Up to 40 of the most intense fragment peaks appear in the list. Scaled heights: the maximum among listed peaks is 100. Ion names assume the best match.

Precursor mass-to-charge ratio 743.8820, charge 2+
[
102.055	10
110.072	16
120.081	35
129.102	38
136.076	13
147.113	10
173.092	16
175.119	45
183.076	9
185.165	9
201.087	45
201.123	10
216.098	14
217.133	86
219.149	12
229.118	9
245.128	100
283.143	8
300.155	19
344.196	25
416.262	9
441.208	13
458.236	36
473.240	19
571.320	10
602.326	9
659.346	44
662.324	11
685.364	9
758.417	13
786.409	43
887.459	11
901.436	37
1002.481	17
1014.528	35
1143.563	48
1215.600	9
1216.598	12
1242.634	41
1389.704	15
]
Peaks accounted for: imm. E at 102.055 | imm. F at 120.081 | y1 at 175.119 | internal-VE-CO at 201.123 | internal-TN at 216.098 | a2 at 217.133 | internal-VE at 229.118 | b2 at 245.128 | b3 at 344.196 | y4-NH3 at 441.208 | y4 at 458.236 | b4 at 473.240 | y5 at 571.320 | y6 at 685.364 | y7 at 786.409 | y8 at 901.436 | y9 at 1014.528 | y10 at 1143.563 | y11 at 1242.634 | y12 at 1389.704
What it could be:
#1 PFVELDTNLPADR	99%
PTMs: none
Elemental formula: C66H103N17O22
Monoisotopic mass: 1485.7464 Da
Precursor error: +2.1 ppm
Intensity explained: 66%
Source protein: D-dopachrome decarboxylase (DDT, A0A8W4FG18)
Position in protein: 2-14
Precursor neutral mass: 1485.749 Da
Order not fixed by the main ion series: P10-D12

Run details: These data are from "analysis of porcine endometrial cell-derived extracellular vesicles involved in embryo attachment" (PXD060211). Derived from Sus scrofa domesticus. Recorded for this sample: strain: primary endometrial cells; material: extracellular vesicles from cell culture medium; medium: DMEM without fetal bovine serum. For digestion, trypsin was used. Analysis was carried out on Q Exactive.